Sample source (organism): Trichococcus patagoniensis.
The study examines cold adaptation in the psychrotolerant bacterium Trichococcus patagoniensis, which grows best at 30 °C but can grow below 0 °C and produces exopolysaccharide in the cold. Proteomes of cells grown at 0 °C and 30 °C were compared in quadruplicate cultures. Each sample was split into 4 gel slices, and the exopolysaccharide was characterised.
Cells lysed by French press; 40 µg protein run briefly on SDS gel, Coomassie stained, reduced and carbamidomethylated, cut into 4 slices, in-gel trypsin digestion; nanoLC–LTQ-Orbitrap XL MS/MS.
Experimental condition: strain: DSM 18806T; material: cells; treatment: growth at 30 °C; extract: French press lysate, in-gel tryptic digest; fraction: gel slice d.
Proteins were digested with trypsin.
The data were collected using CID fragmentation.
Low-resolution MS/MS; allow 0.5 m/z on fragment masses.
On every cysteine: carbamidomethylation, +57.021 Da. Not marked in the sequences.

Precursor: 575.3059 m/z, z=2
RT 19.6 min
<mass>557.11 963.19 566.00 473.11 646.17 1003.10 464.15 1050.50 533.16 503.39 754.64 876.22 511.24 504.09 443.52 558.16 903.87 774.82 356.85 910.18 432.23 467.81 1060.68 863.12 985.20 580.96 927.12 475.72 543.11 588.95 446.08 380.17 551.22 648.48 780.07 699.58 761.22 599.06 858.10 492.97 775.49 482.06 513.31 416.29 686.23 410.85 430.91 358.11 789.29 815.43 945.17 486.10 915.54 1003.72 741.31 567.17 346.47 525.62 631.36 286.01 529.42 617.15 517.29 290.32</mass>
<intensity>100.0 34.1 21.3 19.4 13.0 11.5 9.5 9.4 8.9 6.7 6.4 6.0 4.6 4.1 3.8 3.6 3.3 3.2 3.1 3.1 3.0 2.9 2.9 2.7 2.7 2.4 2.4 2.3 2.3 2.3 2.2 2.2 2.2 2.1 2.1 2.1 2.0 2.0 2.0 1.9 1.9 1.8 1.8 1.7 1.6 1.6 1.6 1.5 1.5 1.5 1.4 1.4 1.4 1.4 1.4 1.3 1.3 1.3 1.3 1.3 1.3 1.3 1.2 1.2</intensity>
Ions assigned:
  446.08 y(4)
  533.16 y(5)
  646.17 y(6)
  963.19 y(9)
  1050.50 y(10)
  504.09 b(5)
  1003.10 b(10)
  473.11 y(9)-H2O^2+
  356.85 b(4)-H2O
  985.20 b(10)-H2O
  566.00 p-H2O^2+
Sequence: VSSTELSEAVK
Reliability: confident, 99%
Modified residues: none
Theoretical neutral mass: 1148.5925 Da
Precursor mass error: +4.1 ppm
Share of listed intensity explained: 36%
Bonds covered: 6 of 10
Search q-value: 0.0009
Protein match: Redox-sensing transcriptional repressor Rex (rex, A0A2T5I8B5)